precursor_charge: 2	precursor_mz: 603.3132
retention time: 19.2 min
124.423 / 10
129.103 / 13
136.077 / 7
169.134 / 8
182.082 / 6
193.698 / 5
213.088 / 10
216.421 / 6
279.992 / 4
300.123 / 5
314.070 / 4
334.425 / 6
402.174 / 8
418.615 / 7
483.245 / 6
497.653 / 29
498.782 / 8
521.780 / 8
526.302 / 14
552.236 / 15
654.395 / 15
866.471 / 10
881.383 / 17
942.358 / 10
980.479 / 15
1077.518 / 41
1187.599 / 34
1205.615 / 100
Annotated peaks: immonium Y = 136.077, y1+ = 182.082, b5+ = 526.302, y5+ = 552.236, b6+ = 654.395, b8+ = 866.471, y8+ = 881.383, y9+ = 980.479, y10+ = 1077.518, p+ = 1205.615
Ranking:
1. KPVNSKPDSAY (high, 99%)
Elemental formula: C53H84N14O18; Calculated monoisotopic mass: 1204.6088 Da; Mass error: +2.5 ppm; Protein: Fatty acid CoA ligase Acsl3 (ACSL3, O95573); Residues: 58-68; Taxon: Homo sapiens; Measured neutral mass: 1204.612 Da; Order not fixed by the main ion series: N4-S5, P7-D8, S9-A10

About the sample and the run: Sample origin: Homo sapiens. The sample: strain: C1R.B*35:01; material: B-lymphoblastoid cells; genotype: transfected with HLA-B*35:01; treatment: uninfected; extract: HLA class I peptides immunopurified with W6/32 antibody; fraction: pool 6. Digestion protocol: none (no protease). Recorded on Q Exactive.